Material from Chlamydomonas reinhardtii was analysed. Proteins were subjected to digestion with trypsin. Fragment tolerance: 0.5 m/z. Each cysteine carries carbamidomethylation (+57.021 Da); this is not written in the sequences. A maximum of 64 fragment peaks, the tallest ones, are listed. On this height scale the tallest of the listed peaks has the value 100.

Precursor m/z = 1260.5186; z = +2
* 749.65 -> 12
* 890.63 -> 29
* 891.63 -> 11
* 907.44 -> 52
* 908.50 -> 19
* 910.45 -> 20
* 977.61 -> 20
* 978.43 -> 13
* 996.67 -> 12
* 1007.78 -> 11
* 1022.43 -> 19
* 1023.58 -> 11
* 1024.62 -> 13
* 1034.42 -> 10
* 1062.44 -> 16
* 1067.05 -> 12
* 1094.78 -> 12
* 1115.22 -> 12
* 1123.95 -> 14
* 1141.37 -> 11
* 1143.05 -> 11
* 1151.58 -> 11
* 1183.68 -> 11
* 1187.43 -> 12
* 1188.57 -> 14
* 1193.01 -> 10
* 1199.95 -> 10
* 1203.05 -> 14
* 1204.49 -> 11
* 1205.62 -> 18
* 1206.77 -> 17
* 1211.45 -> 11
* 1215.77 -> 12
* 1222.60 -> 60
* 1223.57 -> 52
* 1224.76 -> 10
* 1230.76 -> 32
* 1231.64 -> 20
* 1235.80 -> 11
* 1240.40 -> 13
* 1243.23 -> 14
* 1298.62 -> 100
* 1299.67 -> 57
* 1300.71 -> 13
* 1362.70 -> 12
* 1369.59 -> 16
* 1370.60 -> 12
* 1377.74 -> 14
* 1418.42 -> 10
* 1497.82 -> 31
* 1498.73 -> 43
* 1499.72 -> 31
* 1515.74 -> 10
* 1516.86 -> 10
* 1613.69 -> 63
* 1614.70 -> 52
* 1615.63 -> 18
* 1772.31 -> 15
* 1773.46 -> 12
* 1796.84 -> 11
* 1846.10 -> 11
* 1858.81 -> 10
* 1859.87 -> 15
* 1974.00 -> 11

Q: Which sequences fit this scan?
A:
* SGEMYRGELCDAEDNMNCQLK - 99%

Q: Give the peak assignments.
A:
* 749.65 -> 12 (?)
* 890.63 -> 29 (?)
* 891.63 -> 11 (?)
* 907.44 -> 52 (y7)
* 908.50 -> 19 (y7 M+1)
* 910.45 -> 20 (b8)
* 977.61 -> 20 (?)
* 978.43 -> 13 (?)
* 996.67 -> 12 (?)
* 1007.78 -> 11 (?)
* 1022.43 -> 19 (y8)
* 1023.58 -> 11 (b9)
* 1024.62 -> 13 (?)
* 1034.42 -> 10 (?)
* 1062.44 -> 16 (?)
* 1067.05 -> 12 (?)
* 1094.78 -> 12 (?)
* 1115.22 -> 12 (?)
* 1123.95 -> 14 (y18 2+)
* 1141.37 -> 11 (?)
* 1143.05 -> 11 (?)
* 1151.58 -> 11 (y9)
* 1183.68 -> 11 (b10)
* 1187.43 -> 12 (?)
* 1188.57 -> 14 (y19 2+)
* 1193.01 -> 10 (?)
* 1199.95 -> 10 (?)
* 1203.05 -> 14 (?)
* 1204.49 -> 11 (?)
* 1205.62 -> 18 (?)
* 1206.77 -> 17 (?)
* 1211.45 -> 11 (?)
* 1215.77 -> 12 (?)
* 1222.60 -> 60 (y10)
* 1223.57 -> 52 (y10 M+1)
* 1224.76 -> 10 (?)
* 1230.76 -> 32 (?)
* 1231.64 -> 20 (?)
* 1235.80 -> 11 (?)
* 1240.40 -> 13 (?)
* 1243.23 -> 14 (?)
* 1298.62 -> 100 (b11)
* 1299.67 -> 57 (b11 M+1)
* 1300.71 -> 13 (?)
* 1362.70 -> 12 (?)
* 1369.59 -> 16 (b12)
* 1370.60 -> 12 (b12 M+1)
* 1377.74 -> 14 (?)
* 1418.42 -> 10 (?)
* 1497.82 -> 31 (y12)
* 1498.73 -> 43 (b13)
* 1499.72 -> 31 (b13 M+1)
* 1515.74 -> 10 (?)
* 1516.86 -> 10 (?)
* 1613.69 -> 63 (b14)
* 1614.70 -> 52 (b14 M+1)
* 1615.63 -> 18 (?)
* 1772.31 -> 15 (?)
* 1773.46 -> 12 (?)
* 1796.84 -> 11 (y15)
* 1846.10 -> 11 (?)
* 1858.81 -> 10 (b16)
* 1859.87 -> 15 (?)
* 1974.00 -> 11 (?)

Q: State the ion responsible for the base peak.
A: The peak at m/z 1298.62 is the ion b11, which here means the first 11 residues (SGEMYRGELCD), charge 1+.

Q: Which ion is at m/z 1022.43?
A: At m/z 1022.43: y8, corresponding to the last 8 residues (DNMNCQLK), charge 1+.